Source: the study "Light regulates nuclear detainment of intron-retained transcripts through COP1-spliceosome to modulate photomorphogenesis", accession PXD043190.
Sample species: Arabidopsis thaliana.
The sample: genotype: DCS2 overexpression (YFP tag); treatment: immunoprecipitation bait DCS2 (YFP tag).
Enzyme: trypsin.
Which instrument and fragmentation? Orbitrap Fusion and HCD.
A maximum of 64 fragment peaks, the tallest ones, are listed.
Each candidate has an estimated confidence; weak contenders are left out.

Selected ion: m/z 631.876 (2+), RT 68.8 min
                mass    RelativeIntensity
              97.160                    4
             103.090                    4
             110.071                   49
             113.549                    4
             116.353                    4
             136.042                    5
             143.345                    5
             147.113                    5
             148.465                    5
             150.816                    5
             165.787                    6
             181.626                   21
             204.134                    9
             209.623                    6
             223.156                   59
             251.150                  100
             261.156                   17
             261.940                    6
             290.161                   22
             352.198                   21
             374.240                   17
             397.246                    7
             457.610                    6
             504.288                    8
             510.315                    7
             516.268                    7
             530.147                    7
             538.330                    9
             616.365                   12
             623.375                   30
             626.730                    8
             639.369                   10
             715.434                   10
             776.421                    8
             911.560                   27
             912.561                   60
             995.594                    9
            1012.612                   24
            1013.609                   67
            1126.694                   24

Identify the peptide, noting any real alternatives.
HLTPVVLELGGK (prob. 99%)

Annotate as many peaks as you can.
immonium H	110.071
y1	147.113
y2	204.134
a2	223.156
b2	251.150
y3	261.156
b3	352.198
y4	374.240
TPVV internal	397.246
y6	616.365
y7	715.434
y9	911.560
y10	1012.612